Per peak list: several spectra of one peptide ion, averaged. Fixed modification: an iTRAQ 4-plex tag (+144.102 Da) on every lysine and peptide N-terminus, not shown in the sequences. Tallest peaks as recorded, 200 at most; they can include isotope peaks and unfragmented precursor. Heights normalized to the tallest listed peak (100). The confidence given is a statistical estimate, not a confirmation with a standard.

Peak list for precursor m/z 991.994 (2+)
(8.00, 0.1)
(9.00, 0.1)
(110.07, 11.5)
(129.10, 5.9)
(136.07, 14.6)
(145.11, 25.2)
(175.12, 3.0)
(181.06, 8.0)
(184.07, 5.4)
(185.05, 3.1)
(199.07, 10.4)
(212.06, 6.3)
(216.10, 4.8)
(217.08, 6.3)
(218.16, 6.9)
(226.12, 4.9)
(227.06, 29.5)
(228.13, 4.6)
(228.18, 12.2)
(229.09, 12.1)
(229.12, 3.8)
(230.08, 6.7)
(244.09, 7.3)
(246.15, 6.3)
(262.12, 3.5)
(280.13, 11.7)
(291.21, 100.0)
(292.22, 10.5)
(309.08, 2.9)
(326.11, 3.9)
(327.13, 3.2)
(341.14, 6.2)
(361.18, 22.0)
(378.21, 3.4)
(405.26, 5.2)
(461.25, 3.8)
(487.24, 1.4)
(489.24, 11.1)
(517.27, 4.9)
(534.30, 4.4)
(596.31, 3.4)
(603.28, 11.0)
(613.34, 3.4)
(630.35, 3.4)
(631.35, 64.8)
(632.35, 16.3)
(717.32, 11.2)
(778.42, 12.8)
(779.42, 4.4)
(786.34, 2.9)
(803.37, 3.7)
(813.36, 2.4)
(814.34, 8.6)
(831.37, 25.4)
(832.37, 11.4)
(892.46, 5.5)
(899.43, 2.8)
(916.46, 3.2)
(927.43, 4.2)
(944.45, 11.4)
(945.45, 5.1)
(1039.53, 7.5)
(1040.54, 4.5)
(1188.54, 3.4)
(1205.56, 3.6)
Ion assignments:
mz,ion
291.21,y1 +K
534.30,y3 +QD
631.35,y4 +P
778.42,y5 +F
892.46,y6 +N
1039.53,y7 +F
246.15,b1 +T
361.18,b2 +D
489.24,b3 +Q
603.28,b4 +N
717.32,b5 +N
831.37,b6 +N
944.45,b7 +I
1205.56,b9 +FN
517.27,y3-NH3
613.34,y4-H2O
813.36,b6-H2O
814.34,b6-NH3
927.43,b7-NH3
1188.54,b9-NH3
218.16,a1
461.25,a3
803.37,a6
916.46,a7
216.10,internal DQ-CO
226.12,internal PQ
228.13,internal NI
229.09,internal NN
244.09,internal DQ
262.12,internal FN
341.14,internal PQD
145.11,tag ion
292.22,y1 isotope
632.35,y4 isotope
779.42,y5 isotope
832.37,b6 isotope
945.45,b7 isotope
1040.54,y7 isotope
Matches:
1. TDQNNNIFNFPQDK (prob. 99%)
Formula: C81[13C]6H131N23[15N]2O28; Calculated mass: 1981.9737 Da; Intensity explained: 73%

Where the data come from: Sample source (organism): Plasmodium falciparum. Fragmentation: HCD.